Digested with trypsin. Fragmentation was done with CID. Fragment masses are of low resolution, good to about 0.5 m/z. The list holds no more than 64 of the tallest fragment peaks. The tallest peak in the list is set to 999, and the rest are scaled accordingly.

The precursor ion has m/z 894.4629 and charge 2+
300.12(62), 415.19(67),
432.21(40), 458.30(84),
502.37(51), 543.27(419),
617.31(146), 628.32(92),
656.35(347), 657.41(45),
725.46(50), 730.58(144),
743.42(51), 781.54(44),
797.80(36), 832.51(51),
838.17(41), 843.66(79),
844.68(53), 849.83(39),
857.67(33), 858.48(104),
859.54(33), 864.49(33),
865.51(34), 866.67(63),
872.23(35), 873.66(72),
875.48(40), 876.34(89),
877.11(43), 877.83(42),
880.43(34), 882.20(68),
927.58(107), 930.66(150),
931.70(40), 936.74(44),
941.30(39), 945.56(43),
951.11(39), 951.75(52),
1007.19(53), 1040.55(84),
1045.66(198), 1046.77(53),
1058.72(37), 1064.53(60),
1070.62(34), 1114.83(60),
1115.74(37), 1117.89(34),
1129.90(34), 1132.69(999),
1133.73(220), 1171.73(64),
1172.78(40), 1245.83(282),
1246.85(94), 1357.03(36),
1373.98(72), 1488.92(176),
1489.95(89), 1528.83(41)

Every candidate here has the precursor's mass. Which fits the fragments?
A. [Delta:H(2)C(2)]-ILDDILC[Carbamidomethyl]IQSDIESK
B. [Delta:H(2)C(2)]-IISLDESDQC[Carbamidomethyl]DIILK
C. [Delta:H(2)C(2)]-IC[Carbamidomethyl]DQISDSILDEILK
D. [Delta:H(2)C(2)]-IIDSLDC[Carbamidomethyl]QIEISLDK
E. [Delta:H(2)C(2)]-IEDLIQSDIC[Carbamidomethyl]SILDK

Answer: C, [Delta:H(2)C(2)]-IC[Carbamidomethyl]DQISDSILDEILK. Ion matches (b and y): 0 for A, 2 for B, 20 for C, 2 for D and 0 for E.

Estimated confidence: probable
Fragment matches: 1132.69: y10+, 543.27: b4+, 656.35: b5+, 1245.83: y11+, 1133.73: y10+ M+1, 1045.66: y9+, 1488.92: y13+, 930.66: y8+, 617.31: y5+, 730.58: y6+, 927.58: b8-H2O+, 858.48: b7+, 1246.85: y11+ M+1, 628.32: a5+, 1489.95: y13+ M+1, 1040.55: b9-H2O+, 843.66: y7+, 1373.98: y12+, 415.19: b3+, 1171.73: b10+, 300.12: b2+, 1114.83: y10-H2O+, 1046.77: y9+ M+1, 844.68: y7+ M+1, 743.42: b6+, 502.37: y4+, 725.46: b6-H2O+, 657.41: b5+ M+1, 945.56: b8+, 1528.83: b13+, 1172.78: b10+ M+1, 931.70: y8+ M+1, 1058.72: b9+, 859.54: b7+ M+1